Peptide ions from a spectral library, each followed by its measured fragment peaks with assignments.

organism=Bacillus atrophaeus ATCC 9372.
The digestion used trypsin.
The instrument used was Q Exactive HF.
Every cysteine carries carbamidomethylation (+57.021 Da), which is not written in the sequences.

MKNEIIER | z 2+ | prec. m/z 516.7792
1) 912.474[0.02]
2) 901.512[0.09] = y7
3) 884.478[0.02] = y7-17
4) 773.415[0.79] = y6
5) 756.384[0.05] = y6-17
6) 755.395[0.02]
7) 659.372[0.18] = y5
8) 641.358[0.02] = y5-18
9) 616.306[0.01] = b5
10) 544.667[0.01]
11) 530.328[0.17] = y4
12) 508.263[0.04] = parent-17(2+)
13) 507.772[0.02] = parent-18(2+)
14) 503.225[0.02] = b4
15) 499.260[0.02]
16) 456.743[0.05]
17) 451.258[0.18] = y7(2+)
18) 442.746[0.08] = y7-17(2+)
19) 442.238[0.01]
20) 417.244[0.11] = y3
21) 374.185[0.05] = b3
22) 357.174[0.05] = int NEI
23) 356.172[0.02] = b3-18
24) 343.653[0.01]
25) 304.161[0.03] = y2
26) 274.183[0.01]
27) 271.139[0.02]
28) 269.122[0.01]
29) 260.142[0.13] = b2
30) 244.091[0.02] = int NE
31) 243.115[0.03] = b2-17
32) 215.121[0.04]
33) 175.119[0.14] = y1
34) 162.385[0.01]
35) 129.102[1.00]
36) 104.053[0.20] = Imm-M
37) 86.097[0.03] = Imm-L/I
38) 84.081[0.13] = Imm-K-17
Match probability: 0.99

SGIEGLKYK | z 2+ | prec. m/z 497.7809
1) 751.285[0.24]
2) 737.416[0.18] = y6
3) 723.291[0.12]
4) 638.205[0.10]
5) 619.116[0.05]
6) 608.373[0.17] = y5
7) 519.164[0.05]
8) 491.211[0.05]
9) 454.266[0.06] = y8(2+)
10) 440.706[0.05]
11) 402.972[0.08]
12) 376.911[0.04]
13) 338.127[0.05]
14) 324.966[0.05]
15) 310.174[0.05] = y2
16) 306.957[0.05]
17) 305.179[0.05]
18) 303.428[0.08]
19) 288.991[0.06]
20) 270.979[0.07]
21) 258.145[0.14] = b3
22) 248.916[0.07]
23) 245.165[0.05]
24) 244.165[0.35]
25) 226.154[0.07]
26) 215.138[0.05]
27) 175.118[0.08]
28) 147.112[0.13] = y1
29) 145.061[0.07] = b2
30) 143.117[0.06]
31) 136.075[0.06] = Imm-Y
32) 130.086[0.09] = y1-17
33) 129.102[0.45] = y1-18
34) 126.575[0.04]
35) 107.059[0.04]
36) 102.761[0.04]
37) 102.055[0.05] = Imm-E
38) 101.108[0.04] = Imm-K
39) 101.071[0.05]
40) 86.097[1.00] = Imm-L/I
41) 84.081[0.30] = Imm-K-17
42) 84.045[0.11] = Imm-E-18
43) 72.081[0.09]
44) 71.254[0.05]
45) 70.066[0.23]
Match probability: 0.99

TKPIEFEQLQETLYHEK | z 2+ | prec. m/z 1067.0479
1) 1905.965[0.11]
2) 1903.937[0.28] = y15
3) 1738.723[0.09]
4) 1693.787[0.25] = y13
5) 1688.663[0.11]
6) 1676.763[0.10] = y13-17
7) 1564.736[0.26] = y12
8) 1417.688[0.23] = y11
9) 1288.643[0.22] = y10
10) 1271.612[0.13] = y10-17
11) 1215.577[0.07]
12) 1183.496[0.07]
13) 1160.589[0.28] = y9
14) 1125.498[0.07]
15) 1058.537[0.11] = parent-17(2+)
16) 1047.502[0.29] = y8
17) 1030.478[0.08] = y8-17
18) 1016.506[0.07] = y16(2+)
19) 993.989[0.07] = b16(2+)
20) 961.400[0.09]
21) 952.479[1.00] = y15(2+)
22) 943.973[0.19] = y15-17(2+)
23) 943.459[0.08] = y15-18(2+)
24) 919.453[0.11] = y7
25) 891.392[0.07]
26) 879.926[0.07]
27) 857.430[0.09]
28) 790.413[0.14] = y6
29) 744.358[0.15] = int PIEFEQ
30) 690.353[0.09]
31) 616.298[0.13] = int PIEFE
32) 614.269[0.07]
33) 576.277[0.17] = y4
34) 555.312[0.07]
35) 487.252[0.14] = b8(2+)
36) 444.282[0.18]
37) 413.212[0.32] = y3
38) 394.183[0.13]
39) 366.186[0.06]
40) 340.186[0.30] = int PIE
41) 336.258[0.06]
42) 292.162[0.06]
43) 267.106[0.07] = int HE
44) 258.144[0.06] = y2-18
45) 245.373[0.06]
46) 234.145[0.10]
47) 230.150[0.17] = b2
48) 211.144[0.17] = int PI
49) 183.149[0.26] = int PI-28
Match probability: 0.99